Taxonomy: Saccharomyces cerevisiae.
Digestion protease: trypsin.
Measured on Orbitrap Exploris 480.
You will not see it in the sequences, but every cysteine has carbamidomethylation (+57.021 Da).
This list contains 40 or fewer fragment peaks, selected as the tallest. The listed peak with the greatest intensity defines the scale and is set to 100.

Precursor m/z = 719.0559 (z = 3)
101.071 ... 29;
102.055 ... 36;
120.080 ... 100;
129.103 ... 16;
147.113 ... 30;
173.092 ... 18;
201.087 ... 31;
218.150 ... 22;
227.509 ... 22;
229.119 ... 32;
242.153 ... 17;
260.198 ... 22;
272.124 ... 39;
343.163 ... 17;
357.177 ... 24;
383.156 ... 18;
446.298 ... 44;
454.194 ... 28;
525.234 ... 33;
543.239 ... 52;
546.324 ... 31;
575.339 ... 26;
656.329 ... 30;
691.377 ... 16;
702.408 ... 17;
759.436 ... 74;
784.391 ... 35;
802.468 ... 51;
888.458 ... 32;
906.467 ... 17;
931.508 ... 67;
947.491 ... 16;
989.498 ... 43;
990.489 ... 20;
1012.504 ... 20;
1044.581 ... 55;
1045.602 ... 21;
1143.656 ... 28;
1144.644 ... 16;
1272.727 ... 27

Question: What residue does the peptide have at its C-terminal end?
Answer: Lysine (K).

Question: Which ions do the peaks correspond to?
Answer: y1 = 147.113, y2 = 260.198, y4 = 446.298, y5 = 575.339, y7 = 802.468, y8 = 931.508, y9 = 1044.581, y10 = 1143.656, y11 = 1272.727, b2 = 201.087, b3 = 272.124, b6 = 543.239, b7 = 656.329, b8 = 784.391, b10 = 1012.504, y1-H2O = 129.103, b4-H2O = 383.156, b5-H2O = 454.194, b6-H2O = 525.234, a1 = 102.055, a2 = 173.092, internal-VE = 229.119, internal-AAEA = 343.163, internal-QVE = 357.177, imm Q = 101.071

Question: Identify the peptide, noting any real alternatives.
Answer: EAAEAAIQVEVLENLQ(+0.98)SVLK, good